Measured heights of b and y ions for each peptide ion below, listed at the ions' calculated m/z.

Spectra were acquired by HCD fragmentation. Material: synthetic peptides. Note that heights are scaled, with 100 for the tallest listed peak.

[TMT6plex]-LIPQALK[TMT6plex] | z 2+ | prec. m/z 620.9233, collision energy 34
343.2543 50 b1
376.2757 12 y1
393.2578 6 y5++
449.7998 2 y6++
456.3383 69 b2
489.3598 7 y2
560.3969 9 y3
681.4497 3 b4
688.4555 4 y4
752.4868 4 b5
785.5082 100 y5
865.5709 3 b6
898.5923 15 y6

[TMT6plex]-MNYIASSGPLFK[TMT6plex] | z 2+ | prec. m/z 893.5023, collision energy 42
361.2107 60 b1
376.2757 69 y1
475.2536 100 b2
523.3442 41 y2
636.4282 4 y3
638.3170 76 b3
733.4810 17 y4
751.4010 33 b4
790.5024 16 y5
822.4381 21 b5
877.5345 9 y6
909.4702 9 b6
964.5665 9 y7
996.5022 5 b7
1035.6036 8 y8
1053.5237 7 b8
1148.6876 2 y9

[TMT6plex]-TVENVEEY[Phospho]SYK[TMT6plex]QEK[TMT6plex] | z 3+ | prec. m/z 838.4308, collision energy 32
331.2179 57 b1
376.2757 86 y1
430.2863 44 b2
495.8210 45 y4++
505.3183 31 y2
559.3289 52 b3
577.3527 32 y5++
620.8687 34 y6++
633.3769 51 y3
673.3718 44 b4
742.3835 50 y7++
772.4402 47 b5
806.9048 100 y8++
871.4261 16 y9++
901.4828 35 b6
920.9603 28 y10++
940.9578 35 b11++
977.9818 47 y11++
990.6348 16 y4
1004.9871 18 b12++
1030.5254 31 b7
1042.5031 19 y12++
1069.5084 46 b13++
1092.0374 35 y13++
1240.7301 9 y6

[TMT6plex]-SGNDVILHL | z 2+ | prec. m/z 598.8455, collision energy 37
269.1608 94 y2
317.2022 3 b1
355.2158 7 y6++
374.2237 2 b2
382.2449 11 y3
488.2666 5 b3
495.3289 2 y4
533.2982 3 b8++
594.3973 1 y5
603.2936 100 b4
702.3620 90 b5
709.4243 1 y6
815.4460 79 b6
928.5301 33 b7

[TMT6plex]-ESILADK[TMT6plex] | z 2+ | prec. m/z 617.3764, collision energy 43
359.2128 51 b1
376.2757 100 y1
446.2448 71 b2
491.3027 19 y2
559.3289 45 b3
562.3398 26 y3
672.4130 29 b4
675.4238 19 y4
743.4501 11 b5
788.5079 4 y5
858.4770 18 b6
875.5400 10 y6

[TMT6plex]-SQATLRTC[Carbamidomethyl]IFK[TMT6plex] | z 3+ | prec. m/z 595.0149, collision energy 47
317.2022 50 b1
376.2757 100 y1
443.7690 8 b6++
445.2608 80 b2
516.2979 76 b3
523.3442 88 y2
527.3074 2 y6++
574.3082 10 b8++
617.3456 76 b4
634.3734 3 y8++
636.4282 17 y3
669.8919 2 y9++
730.4297 22 b5
733.9212 2 y10++
796.4589 11 y4
897.5065 11 y5

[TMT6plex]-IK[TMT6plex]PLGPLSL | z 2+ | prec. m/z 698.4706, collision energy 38
132.1019 3 y1
219.1339 13 y2
332.2180 1 y3
343.2543 21 b1
429.2708 9 y4
455.8281 38 b4++
484.3389 100 b5++
486.2922 7 y5
532.8652 25 b6++
589.4073 72 b7++
632.9233 37 b8++
696.4291 12 y7
700.5121 23 b2
797.5649 1 b3
910.6490 7 b4
967.6705 11 b5
1053.6869 8 y8
1177.8073 2 b7

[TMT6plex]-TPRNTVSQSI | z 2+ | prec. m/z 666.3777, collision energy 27
132.1019 3 y1
219.1339 19 y2
331.2179 51 b1
347.1925 6 y3
400.2348 7 b5++
434.2245 10 y4
449.7690 11 b6++
493.2850 9 b7++
501.2724 2 y9++
557.3143 78 b8++
584.3718 5 b3
600.8303 100 b9++
799.4623 2 b5
898.5308 9 b6
985.5628 4 b7
1001.5374 29 y9
1113.6213 6 b8

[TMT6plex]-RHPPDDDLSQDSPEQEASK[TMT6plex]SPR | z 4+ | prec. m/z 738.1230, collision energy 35
175.1190 19 y1
262.1688 6 b2++
272.1717 10 y2
310.6951 4 b3++
359.2037 7 y3
386.2713 25 b1
402.2505 5 y5++
416.7350 59 b5++
437.7690 18 y6++
474.2485 48 b6++
523.3303 19 b2
531.7619 100 b7++
566.3196 17 y8++
588.3040 18 b8++
631.8200 4 b9++
679.3673 29 y10++
695.8492 6 b10++
722.8833 71 y11++
753.3627 28 b11++
780.3968 29 y12++
796.8787 11 b12++
809.7206 12 y20+++
844.4261 13 y13++
874.5308 10 y6
887.9421 28 y14++
909.9265 9 b14++
944.4841 25 y15++
947.4896 4 b6
1001.9976 14 y16++
1059.5111 19 y17++
1062.5166 10 b7
1117.0245 6 y18++
1117.5116 5 b18++
1165.5509 5 y19++
1214.0773 5 y20++
1357.7273 10 y10

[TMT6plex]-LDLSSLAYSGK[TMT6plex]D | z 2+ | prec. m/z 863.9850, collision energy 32
343.2543 29 b1
458.2812 100 b2
491.3027 5 y2
548.3242 22 y3
571.3653 27 b3
635.3562 41 y4
658.3973 22 b4
745.4293 18 b5
797.4662 44 b11++
798.4195 35 y5
858.5134 24 b6
869.4566 35 y6
929.5505 34 b7
982.5406 14 y7
1069.5728 14 y8
1092.6139 11 b8
1156.6047 18 y9
1179.6459 5 b9
1269.6888 18 y10
1384.7157 14 y11

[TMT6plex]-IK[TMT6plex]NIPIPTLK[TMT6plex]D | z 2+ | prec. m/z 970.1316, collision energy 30
343.2543 16 b1
458.2893 3 y6++
491.3027 23 y2
569.3916 8 b6++
604.3867 11 y3
700.5121 16 b2
799.0081 24 y10++
802.4872 76 y5
814.5551 36 b3
903.6129 100 b10++
927.6392 70 b4
1012.6240 78 y7
1125.7081 7 y8
1137.7760 40 b6
1239.7510 10 y9
1448.9604 7 b9

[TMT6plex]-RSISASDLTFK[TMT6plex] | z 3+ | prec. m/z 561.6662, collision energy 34
237.1553 2 b2++
262.1757 3 y2++
312.6996 2 y3++
337.2133 2 b4++
372.7319 2 b5++
376.2757 20 y1
416.2479 4 b6++
473.7614 100 b7++
523.3442 28 y2
530.3034 17 b8++
580.8273 12 b9++
624.3918 20 y3
654.3615 1 b10++
737.4759 9 y4
852.5028 1 y5
946.5155 5 b7
1059.5996 1 b8

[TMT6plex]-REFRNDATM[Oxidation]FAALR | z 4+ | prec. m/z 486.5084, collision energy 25
175.1190 13 y1
349.8560 100 b6+++
359.2401 40 y3
407.2176 20 b8+++
430.2773 40 y4
456.2293 67 b9+++
505.2522 33 b10+++
524.2803 7 b6++
528.9312 27 b11+++
552.6102 13 b12+++
577.3456 40 y5
610.3227 7 b8++
683.8404 13 b9++
757.3746 7 b10++
828.4117 7 b12++
896.4658 13 y8

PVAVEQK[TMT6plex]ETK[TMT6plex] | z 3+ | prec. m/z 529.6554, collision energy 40
197.1284 58 b2
268.1656 47 b3
367.2340 4 b4
376.2757 100 y1
477.3234 24 y2
482.3156 15 y4++
546.3448 28 y5++
606.3660 23 y3
610.8661 48 y6++
660.4004 40 y7++
695.9189 93 y8++
745.4531 25 y9++
963.6239 3 y4